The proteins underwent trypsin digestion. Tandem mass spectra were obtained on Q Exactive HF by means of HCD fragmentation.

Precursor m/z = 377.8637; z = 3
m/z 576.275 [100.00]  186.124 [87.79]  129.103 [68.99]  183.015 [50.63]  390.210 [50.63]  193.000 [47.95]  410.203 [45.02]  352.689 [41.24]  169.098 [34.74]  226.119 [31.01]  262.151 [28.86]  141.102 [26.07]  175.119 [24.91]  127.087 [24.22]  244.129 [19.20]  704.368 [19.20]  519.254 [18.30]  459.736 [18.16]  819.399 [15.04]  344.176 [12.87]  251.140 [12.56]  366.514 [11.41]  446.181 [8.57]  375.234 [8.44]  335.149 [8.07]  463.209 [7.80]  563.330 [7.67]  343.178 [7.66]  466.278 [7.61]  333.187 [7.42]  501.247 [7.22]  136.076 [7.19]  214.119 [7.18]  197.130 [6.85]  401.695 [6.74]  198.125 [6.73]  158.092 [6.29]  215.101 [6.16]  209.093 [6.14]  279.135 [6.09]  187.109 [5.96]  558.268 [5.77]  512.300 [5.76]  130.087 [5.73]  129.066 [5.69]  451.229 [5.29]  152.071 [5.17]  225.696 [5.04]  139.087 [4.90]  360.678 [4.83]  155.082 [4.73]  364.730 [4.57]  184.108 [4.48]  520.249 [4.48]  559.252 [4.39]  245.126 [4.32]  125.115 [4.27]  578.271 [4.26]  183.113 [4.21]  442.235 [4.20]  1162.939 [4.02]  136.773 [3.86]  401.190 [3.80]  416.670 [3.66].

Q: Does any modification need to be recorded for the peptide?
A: Negative.

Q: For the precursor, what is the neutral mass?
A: (m/z − 1.00728) × 3 = 1130.569 Da.

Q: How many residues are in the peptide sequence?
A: It contains 11 residues.

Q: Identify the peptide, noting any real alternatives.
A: {"NVVDKGEGASR": "99%"}

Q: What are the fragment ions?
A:
ion	m/z
int. GA	129.066
y1-NH3+	158.092
y1+	175.119
a2+	186.124
int. VD-CO	187.109
b2+	214.119
int. VD	215.101
int. DK	244.129
y2-NH3+	245.126
y2+	262.151
y3+	333.187
y7-NH3++	344.176
y7++	352.689
y4+	390.210
y8++	410.203
y9++	459.736
y5-H2O+	501.247
y5+	519.254
y6-H2O+	558.268
y6-NH3+	559.252
y6+	576.275
y7+	704.368
y8+	819.399

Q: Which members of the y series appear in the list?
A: y1, y2, y3, y4, y5, y6, y7, y8 and y9.